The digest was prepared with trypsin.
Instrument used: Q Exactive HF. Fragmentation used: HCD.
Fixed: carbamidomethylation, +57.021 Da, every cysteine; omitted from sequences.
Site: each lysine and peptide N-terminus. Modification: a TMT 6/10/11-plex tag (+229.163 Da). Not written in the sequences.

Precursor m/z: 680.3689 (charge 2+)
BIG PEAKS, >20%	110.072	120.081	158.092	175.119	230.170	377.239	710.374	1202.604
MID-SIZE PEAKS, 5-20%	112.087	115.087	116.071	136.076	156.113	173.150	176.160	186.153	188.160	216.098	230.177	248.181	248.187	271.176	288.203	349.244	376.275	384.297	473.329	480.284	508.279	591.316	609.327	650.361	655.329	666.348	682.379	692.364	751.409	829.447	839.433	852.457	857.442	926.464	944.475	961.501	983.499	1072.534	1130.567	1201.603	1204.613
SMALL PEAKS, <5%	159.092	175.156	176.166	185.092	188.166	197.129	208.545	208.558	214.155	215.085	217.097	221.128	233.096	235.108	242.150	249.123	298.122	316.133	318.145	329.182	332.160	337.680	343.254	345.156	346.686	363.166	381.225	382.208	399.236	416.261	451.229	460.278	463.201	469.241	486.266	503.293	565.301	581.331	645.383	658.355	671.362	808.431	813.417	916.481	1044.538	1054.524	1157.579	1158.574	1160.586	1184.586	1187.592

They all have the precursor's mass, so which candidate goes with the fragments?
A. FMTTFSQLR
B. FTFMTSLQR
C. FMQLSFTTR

Candidate A: FMTTFSQLR. Totals of matched b and y ions: 15 for A, 7 for B and 5 for C.

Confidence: 99%
Interpreted peaks: 112.09 imm. R-NH3, 120.08 imm. F, 158.09 y1-NH3, 175.12 y1, 214.16 int QL-CO, 215.09 int MT-H2O, 216.10 int SQ, 217.10 int FS-H2O, 221.13 int TF-CO, 230.17 cleaved tag, 233.10 int MT, 235.11 int FS, 242.15 int QL, 249.12 int TF, 271.18 y2-NH3, 288.20 y2, 329.18 int SQL, 345.16 int FSQ-H2O, 349.24 a1, 363.17 int FSQ, 377.24 b1, 399.24 y3-NH3, 416.26 y3, 480.28 a2, 486.27 y4-NH3, 503.29 y4, 508.28 b2, 581.33 a3, 591.32 b3-H2O, 609.33 b3, 650.36 y5, 671.36 prec-H2O²⁺, 682.38 a4, 692.36 b4-H2O, 710.37 b4, 751.41 y6, 829.45 a5, 839.43 b5-H2O, 852.46 y7, 857.44 b5, 916.48 a6, 926.46 b6-H2O, 944.48 b6, 983.50 y8, 1044.54 a7, 1054.52 b7-H2O, 1072.53 b7